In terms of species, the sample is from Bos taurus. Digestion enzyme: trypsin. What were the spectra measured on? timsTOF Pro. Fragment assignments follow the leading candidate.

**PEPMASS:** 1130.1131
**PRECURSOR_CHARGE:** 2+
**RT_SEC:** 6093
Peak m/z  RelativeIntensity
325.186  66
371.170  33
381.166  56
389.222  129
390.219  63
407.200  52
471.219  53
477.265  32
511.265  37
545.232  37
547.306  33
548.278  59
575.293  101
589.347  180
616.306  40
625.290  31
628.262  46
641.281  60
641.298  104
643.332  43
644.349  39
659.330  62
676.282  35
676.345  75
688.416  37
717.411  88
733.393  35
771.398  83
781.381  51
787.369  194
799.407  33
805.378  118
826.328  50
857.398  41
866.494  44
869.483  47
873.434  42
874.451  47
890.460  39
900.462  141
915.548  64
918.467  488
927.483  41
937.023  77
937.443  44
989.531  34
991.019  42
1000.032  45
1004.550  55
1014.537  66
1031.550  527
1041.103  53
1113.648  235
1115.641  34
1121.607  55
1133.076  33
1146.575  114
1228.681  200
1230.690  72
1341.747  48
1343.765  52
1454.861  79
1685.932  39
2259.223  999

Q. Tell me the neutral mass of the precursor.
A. Take the m/z, subtract 1.00728, multiply what remains by 2, and you get 2258.212 Da.

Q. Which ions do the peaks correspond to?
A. prec at 2259.223 | b8 at 1031.550 | b7 at 918.467 | y10 at 1113.648 | y11 at 1228.681 | b6-H2O at 787.369 | y5 at 589.347 | b7-H2O at 900.462 | b3 at 389.222 | b6 at 805.378 | b9 at 1146.575 | b4 at 575.293 | y13 at 1454.861 | b5 at 676.345 | b8-NH3 at 1014.537 | y8 at 915.548 | b5-NH3 at 659.330 | prec-NH3 2+ at 1121.607 | y12 at 1341.747 | y17 2+ at 1000.032 | y17-H2O 2+ at 991.019 | y16-NH3 2+ at 927.483 | internal QWTE at 545.232 | y6 at 688.416

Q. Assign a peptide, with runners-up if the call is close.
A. FLQWTELLDPTNLVLSIEK
Est. probability: 0.99
Not ruled out: none in contention